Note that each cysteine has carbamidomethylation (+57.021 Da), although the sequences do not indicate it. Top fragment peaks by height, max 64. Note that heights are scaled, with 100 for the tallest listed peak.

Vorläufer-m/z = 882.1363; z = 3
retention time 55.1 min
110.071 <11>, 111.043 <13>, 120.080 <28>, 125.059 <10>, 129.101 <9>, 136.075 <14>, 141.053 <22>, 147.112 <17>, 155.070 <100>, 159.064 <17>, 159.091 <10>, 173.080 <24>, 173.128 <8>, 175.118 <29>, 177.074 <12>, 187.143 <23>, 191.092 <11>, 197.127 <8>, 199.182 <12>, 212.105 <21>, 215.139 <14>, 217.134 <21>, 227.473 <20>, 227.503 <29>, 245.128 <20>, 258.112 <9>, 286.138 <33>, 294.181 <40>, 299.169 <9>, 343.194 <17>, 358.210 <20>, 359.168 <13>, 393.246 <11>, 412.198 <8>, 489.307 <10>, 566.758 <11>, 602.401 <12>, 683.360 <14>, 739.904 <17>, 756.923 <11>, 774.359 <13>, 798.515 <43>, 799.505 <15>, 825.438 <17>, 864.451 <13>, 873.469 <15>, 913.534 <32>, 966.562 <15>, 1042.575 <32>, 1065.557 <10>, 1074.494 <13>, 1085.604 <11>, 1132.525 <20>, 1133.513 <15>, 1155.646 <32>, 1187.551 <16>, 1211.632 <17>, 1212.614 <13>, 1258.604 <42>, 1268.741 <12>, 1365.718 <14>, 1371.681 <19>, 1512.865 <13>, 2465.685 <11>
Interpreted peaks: 147.11 y1 +K, 489.31 y5, 798.52 y8 +PVL, 913.53 y9 +D, 1042.58 y10 +E, 1155.65 y11 +L, 1268.74 y12 +L, 1512.87 y14 +PF, 756.92 y14^2, 215.14 b2 +TL, 343.19 b3 +Q, 774.36 b6 +WMN, 1132.53 b9 +PNF, 129.10 y1-18, 197.13 b2-18, 187.14 a2, 358.21 PFL internal, 120.08 Imm-F, 159.09 Imm-W
Ranking:
* TLQWMNPNFPFLLEDPVLSAIAK (firm)
PTMs: none
Theoretical neutral mass: 2643.3771 Da
Mass error: +3.8 ppm
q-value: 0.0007
Protein match: NADP-dependent oxidoreductase domain-containing protein (LOC527068, M0QW04)
Protein positions: 224-246
Precursor neutral mass: 2643.387 Da
Residues whose order the peaks leave open: T1-L2, W4-N6, P7-F9, P10-F11, P16-L18, S19-A22

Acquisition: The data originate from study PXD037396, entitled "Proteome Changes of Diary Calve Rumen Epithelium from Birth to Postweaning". Sample species: Bos taurus. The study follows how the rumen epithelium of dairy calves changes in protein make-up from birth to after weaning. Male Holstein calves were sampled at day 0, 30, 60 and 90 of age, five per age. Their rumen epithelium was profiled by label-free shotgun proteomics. Sample conditions: strain: Holstein; material: rumen epithelium. The digesting enzyme was trypsin. Spectra were acquired by HCD fragmentation; the instrument was Q Exactive HF.